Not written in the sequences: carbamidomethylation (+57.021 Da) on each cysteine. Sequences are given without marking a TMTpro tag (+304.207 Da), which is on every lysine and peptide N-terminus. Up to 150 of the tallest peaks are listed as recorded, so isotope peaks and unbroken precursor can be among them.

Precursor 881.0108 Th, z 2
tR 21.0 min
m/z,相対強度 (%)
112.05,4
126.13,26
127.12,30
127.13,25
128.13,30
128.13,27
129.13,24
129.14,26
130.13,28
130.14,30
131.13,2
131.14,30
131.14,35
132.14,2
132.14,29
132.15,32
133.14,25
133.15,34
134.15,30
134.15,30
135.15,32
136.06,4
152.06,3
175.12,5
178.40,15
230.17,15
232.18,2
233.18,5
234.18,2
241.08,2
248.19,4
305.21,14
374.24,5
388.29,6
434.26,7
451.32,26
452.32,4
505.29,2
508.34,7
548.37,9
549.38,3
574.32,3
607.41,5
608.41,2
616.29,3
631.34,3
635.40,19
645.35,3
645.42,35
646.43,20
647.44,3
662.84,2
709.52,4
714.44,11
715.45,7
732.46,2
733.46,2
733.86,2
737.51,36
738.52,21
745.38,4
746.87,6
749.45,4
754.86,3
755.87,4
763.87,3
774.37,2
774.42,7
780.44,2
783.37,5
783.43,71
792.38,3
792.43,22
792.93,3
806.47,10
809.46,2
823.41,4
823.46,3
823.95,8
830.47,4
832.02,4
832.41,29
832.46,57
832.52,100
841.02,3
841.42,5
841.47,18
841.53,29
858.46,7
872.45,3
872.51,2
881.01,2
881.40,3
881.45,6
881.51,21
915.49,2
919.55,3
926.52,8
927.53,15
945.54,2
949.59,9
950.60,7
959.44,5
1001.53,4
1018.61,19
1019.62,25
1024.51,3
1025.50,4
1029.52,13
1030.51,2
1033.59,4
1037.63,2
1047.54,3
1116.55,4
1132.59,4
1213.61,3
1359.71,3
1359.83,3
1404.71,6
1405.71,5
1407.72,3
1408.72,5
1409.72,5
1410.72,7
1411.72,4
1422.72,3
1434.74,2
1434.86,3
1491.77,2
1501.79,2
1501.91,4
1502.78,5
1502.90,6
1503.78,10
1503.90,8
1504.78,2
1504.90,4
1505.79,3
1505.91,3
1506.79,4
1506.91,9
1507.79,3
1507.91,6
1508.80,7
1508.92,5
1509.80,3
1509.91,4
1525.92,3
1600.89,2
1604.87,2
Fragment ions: 451.32 y1, 548.37 y2, 645.42 y3, 1024.51 y6, 737.51 b1, 949.59 b3, 714.44 y4-H3PO4, 926.52 y6-H3PO4, 1018.61 b4-H3PO4, 709.52 a1, 832.02 precursor-H3PO4^2+, 881.01 precursor^2+, 305.21 intact tag, 126.13 reporter, 127.12 reporter, 127.13 reporter, 128.13 reporter, 128.13 reporter, 129.13 reporter, 129.14 reporter, 130.13 reporter, 130.14 reporter, 131.13 reporter, 131.14 reporter, 131.14 reporter, 132.14 reporter, 132.14 reporter, 132.15 reporter, 133.14 reporter, 133.15 reporter, 134.15 reporter, 134.15 reporter, 135.15 reporter, 452.32 y1 isotope, 549.38 y2 isotope, 646.43 y3 isotope, 715.45 y4-H3PO4 isotope, 738.52 b1 isotope, 950.60 b3 isotope, 1025.50 y6 isotope
Candidates:
1. KPDS[Phospho]PPK (95%)
Mods: phosphorylation on S4; Precursor error: +0.9 ppm; Intensity explained: 48%; Backbone bonds with an ion: 5 of 6; Protein match: Remodeling and spacing factor 1 (RSF1, Q96T23); Location: 745-751; Species: Homo sapiens

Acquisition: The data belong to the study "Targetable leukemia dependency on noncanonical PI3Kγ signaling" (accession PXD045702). Taxon: Homo sapiens. Sample details: extract: phosphopeptide enrichment (Fe-NTA). The digest was prepared with trypsin. Spectra were acquired by HCD fragmentation; the instrument was Orbitrap Fusion Lumos.